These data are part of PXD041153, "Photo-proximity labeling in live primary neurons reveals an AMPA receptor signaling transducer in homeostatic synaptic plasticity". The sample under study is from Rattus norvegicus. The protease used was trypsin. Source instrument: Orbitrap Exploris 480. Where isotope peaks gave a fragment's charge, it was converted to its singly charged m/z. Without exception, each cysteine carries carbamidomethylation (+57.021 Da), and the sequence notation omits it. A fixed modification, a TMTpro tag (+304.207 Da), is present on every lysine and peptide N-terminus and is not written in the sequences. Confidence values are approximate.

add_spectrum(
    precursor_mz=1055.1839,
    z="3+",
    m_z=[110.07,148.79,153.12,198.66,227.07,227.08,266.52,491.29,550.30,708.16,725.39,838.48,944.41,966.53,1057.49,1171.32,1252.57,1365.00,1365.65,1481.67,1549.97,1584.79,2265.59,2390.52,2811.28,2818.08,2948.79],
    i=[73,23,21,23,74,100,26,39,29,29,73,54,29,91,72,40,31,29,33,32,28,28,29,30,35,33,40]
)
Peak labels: 944.41 y7 | 1057.49 y8 +L | 491.29 b1 +W | 725.39 b3 +SF | 838.48 b4 +L | 966.53 b5 +Q | 110.07 imm. H
Call: WSFLQGQDSAIFDLGHLYEEYQGR (0.90)
Monoisotopic mass: 3162.5372 Da | Bond coverage: 6 of 23 | Neutral mass: 3162.530 Da